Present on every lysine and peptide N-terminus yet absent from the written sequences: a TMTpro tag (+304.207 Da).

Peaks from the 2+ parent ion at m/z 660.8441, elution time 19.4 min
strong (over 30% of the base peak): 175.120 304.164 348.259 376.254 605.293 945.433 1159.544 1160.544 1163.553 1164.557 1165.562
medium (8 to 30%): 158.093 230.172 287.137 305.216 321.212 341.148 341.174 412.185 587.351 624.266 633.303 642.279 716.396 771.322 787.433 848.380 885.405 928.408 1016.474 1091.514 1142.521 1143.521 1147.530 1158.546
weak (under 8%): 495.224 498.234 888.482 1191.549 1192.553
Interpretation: APGGEATEER (firm, 99%)
Formula: C48[13C]7H90N14[15N]2O21; Matched intensity: 44%; Bonds covered: 8 of 9; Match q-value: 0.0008; Precursor neutral mass: 1319.674 Da; Order not shown by the fragments: none
Peak annotations:
ion	m/z
y1-NH3+	158.093
y1+	175.120
y2-NH3+	287.137
y2+	304.164
whole tag	305.216
PGGE internal	341.148
a1+	348.259
b1+	376.254
PGGEA internal	412.185
b4+	587.351
y5+	605.293
b5+	716.396
b6+	787.433
y8+	848.380
b7+	888.482
y9-NH3+	928.408
y9+	945.433

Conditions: In terms of species, the sample is from Mus musculus. Hippocampal tissue fractions run on short gels, in-gel trypsin digestion, TMT18-plex labelling, pooled, basic pH RP fractionation, nano C18 90 min gradient LC-MS/MS on Orbitrap Exploris 480, data-dependent HCD. The sample: run type: fraction series; material: hippocampus; fraction: 11. Digestion of the proteins employed trypsin. The measurements used Orbitrap Exploris 480 as the mass spectrometer and HCD for fragmentation.